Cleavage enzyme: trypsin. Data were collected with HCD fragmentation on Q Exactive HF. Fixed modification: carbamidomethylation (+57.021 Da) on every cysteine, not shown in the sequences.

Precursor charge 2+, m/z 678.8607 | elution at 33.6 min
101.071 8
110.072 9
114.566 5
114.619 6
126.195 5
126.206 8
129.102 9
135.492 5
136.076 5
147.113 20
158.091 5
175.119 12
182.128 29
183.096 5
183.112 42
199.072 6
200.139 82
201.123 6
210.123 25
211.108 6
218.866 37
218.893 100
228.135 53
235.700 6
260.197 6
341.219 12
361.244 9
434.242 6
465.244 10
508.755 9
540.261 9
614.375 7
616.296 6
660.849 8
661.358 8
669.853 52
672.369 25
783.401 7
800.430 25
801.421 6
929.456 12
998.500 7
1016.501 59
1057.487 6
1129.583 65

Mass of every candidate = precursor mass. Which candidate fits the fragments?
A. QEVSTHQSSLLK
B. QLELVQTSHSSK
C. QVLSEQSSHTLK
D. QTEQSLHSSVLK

C fits best.

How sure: 99%
Annotation:
200.139,a2
1129.583,y10
1016.501,y9
228.135,b2
669.853,prec-H2O++
183.112,internal LS-H2O
210.123,b2-H2O
672.369,y6
800.430,y7
147.113,y1
341.219,b3
465.244,y8++
110.072,imm H
540.261,b5-NH3
361.244,y3
129.102,y1-H2O
508.755,y9++
101.071,a1
998.500,y9-H2O
783.401,y7-NH3
260.197,y2
211.108,b2-NH3
201.123,internal LS